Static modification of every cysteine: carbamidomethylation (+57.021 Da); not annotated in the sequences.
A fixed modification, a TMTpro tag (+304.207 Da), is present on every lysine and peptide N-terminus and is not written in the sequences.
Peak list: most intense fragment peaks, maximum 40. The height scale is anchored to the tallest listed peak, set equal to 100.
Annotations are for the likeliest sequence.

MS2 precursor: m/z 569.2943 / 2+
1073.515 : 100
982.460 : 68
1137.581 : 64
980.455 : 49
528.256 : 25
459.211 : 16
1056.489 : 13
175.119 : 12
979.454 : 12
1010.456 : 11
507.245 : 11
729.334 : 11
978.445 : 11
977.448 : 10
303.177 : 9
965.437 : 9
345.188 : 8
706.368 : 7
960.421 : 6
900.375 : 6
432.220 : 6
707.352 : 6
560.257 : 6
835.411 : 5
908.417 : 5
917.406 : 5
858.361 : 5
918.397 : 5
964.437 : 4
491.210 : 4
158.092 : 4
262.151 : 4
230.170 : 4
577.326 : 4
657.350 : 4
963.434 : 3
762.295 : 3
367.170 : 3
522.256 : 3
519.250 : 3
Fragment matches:
y1-NH3+	158.092
y1+	175.119
y2+	303.177
y3+	432.220
b3+	577.326
b4+	706.368
b5+	835.411
p+	1137.581
Match: TGNEEQR
Reliability: about even, 55%
Competing matches: GSQEEAGR - less likely, 5%; none of these - about even, 40%
More than one sequence is compatible with the scan.

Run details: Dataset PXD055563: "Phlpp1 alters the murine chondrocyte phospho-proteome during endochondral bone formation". Species of origin: Mus musculus. Sample details: material: chondrocytes; extract: total protein (unenriched); fraction: 07. Digestion was done with trypsin. Mass spectrometer: Orbitrap Fusion Lumos.